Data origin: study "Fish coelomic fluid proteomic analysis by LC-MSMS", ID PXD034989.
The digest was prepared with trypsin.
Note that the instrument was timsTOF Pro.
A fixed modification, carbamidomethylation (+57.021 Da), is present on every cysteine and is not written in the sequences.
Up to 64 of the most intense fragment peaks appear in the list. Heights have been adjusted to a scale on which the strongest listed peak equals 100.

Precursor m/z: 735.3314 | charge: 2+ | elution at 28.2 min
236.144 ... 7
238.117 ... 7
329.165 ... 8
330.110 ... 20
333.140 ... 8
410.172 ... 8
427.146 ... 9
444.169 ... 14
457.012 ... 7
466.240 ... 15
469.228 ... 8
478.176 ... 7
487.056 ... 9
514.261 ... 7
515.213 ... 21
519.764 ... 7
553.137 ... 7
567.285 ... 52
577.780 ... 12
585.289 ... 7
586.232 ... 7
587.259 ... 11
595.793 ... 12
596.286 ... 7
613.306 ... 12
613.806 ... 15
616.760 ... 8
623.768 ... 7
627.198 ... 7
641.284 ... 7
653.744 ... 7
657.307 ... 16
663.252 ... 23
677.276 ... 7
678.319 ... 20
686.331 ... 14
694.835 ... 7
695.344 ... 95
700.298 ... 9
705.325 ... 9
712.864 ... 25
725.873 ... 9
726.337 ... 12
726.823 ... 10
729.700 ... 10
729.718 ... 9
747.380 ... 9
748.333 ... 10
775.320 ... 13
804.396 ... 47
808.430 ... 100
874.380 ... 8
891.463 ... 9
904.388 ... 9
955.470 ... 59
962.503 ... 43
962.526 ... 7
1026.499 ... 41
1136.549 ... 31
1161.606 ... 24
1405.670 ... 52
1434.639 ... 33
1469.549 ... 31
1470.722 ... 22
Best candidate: DEAQAM[+15.9949]IQTGYAR 0.90
Modifications: oxidation on M6
Formula: C60H96N18O23S
Calculated monoisotopic mass: 1468.6616 Da
Intensity explained: 51%
Bonds covered: 8 of 12
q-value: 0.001
Observed mass: 1468.648 Da
Residues whose order the peaks leave open: D1-E2, G10-R13
Explained peaks: [(427.146, "b(4)-NH3+"), (444.169, "b(4)+"), (466.240, "y(4)+"), (469.228, "y(8)-H2O++"), (515.213, "b(5)+"), (567.285, "y(5)+"), (577.780, "y(10)++"), (613.306, "y(11)++"), (613.806, "y(11)++ iso1"), (678.319, "y(6)-NH3+"), (695.344, "y(6)+"), (726.337, "parent-H2O++"), (726.823, "parent-NH3++"), (775.320, "b(7)+"), (808.430, "y(7)+"), (891.463, "y(8)-CH4SO+"), (955.470, "y(8)+"), (962.503, "y(9)-CH4SO+"), (1026.499, "y(9)+"), (1136.549, "y(10)-H2O+")]